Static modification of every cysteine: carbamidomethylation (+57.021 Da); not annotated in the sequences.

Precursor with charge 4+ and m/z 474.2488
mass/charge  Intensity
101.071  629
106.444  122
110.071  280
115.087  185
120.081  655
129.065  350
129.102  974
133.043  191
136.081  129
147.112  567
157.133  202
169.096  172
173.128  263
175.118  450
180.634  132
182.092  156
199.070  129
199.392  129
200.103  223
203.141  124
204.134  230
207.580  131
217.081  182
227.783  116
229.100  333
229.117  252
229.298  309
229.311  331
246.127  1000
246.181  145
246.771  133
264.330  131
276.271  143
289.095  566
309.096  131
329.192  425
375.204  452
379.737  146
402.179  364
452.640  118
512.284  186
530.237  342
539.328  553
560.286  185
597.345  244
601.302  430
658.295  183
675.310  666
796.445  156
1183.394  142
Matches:
1. CQLQQAAALNAQHKQGK, probability 0.99
Modifications: only the fixed ones | Theoretical neutral mass: 1892.9639 Da | Precursor error: +1.1 ppm | Matched intensity: 33% | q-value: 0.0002 | Protein match: Splicing factor ESS-2 homolog (ESS2, Q96DF8) | Protein's organism: Homo sapiens | Neutral mass: 1892.966 Da | Order not fixed by the main ion series: C1-Q2, L9-N10, A11-Q12, H13-Q15
Labelled peaks: 129.102 = y1-H2O, 101.071 = immonium Q, 147.112 = y1, 289.095 = b2, 402.179 = b3, 530.237 = b4, 110.071 = immonium H, 597.345 = y5, 204.134 = y2, 133.043 = a1, 512.284 = y9^2, 658.295 = b5, 796.445 = y7

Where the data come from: Taxonomy: Homo sapiens. Conditions of this sample: strain: HEK293T; material: cells, streptavidin pull-down of biotinylated proteins; treatment: biotin; dose: 500 µM biotin; time: 3 h biotin labelling; medium: DMEM with 10% fetal bovine serum. The sample was digested using trypsin. The spectra come from LTQ Orbitrap Velos, and fragmentation was by HCD.